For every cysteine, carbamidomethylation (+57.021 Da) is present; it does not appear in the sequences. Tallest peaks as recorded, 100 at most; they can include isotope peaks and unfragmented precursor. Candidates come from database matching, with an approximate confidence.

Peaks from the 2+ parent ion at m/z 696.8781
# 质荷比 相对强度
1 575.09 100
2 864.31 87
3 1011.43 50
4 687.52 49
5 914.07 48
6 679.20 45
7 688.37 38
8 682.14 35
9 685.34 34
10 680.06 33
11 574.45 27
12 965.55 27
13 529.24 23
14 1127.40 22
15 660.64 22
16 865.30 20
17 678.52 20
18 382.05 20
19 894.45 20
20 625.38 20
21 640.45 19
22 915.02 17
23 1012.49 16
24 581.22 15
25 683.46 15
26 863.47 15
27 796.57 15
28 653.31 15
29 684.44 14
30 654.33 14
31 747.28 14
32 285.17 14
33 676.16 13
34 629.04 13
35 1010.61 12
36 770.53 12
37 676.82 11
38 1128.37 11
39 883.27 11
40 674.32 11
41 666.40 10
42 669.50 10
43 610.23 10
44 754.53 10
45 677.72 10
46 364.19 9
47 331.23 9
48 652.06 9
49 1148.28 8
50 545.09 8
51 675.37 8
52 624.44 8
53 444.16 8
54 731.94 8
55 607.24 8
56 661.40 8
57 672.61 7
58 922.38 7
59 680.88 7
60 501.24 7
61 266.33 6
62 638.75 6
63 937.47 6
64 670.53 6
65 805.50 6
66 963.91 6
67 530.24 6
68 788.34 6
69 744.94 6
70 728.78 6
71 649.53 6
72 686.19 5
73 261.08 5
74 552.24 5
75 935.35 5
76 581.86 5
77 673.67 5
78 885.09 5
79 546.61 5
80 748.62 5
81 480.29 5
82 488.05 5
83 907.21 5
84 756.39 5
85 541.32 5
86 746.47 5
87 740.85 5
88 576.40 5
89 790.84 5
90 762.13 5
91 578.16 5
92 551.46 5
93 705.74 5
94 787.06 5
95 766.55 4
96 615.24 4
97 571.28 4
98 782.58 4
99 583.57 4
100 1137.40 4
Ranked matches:
  IMHFPTWVDLK[Label:13C(6)] [very high]
Error: +3.5 ppm; Matched intensity: 31%; Bonds covered: 7 of 10; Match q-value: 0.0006; Species: Mus musculus; Precursor neutral mass: 1391.742 Da
Peak annotations: 480.29 -> y4, 666.40 -> y5, 864.31 -> y7, 1011.43 -> y8, 575.09 -> y9^2, 640.45 -> y10^2, 382.05 -> b3, 529.24 -> b4, 1127.40 -> b9, 501.24 -> a4, 687.52 -> parent-H2O^2, 530.24 -> b4 iso1, 865.30 -> y7 iso1, 1128.37 -> b9 iso1

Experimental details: This sample is of Mus musculus origin. Recorded for this sample: strain: TtT/GF; material: cultured cells; silac mix: vehicle (light) and SB431542 TGFβ receptor I inhibitor (heavy); fraction: fraction 15. Digestion: trypsin. MS used: LTQ Orbitrap. Expect fragment mass errors of up to 0.5 m/z.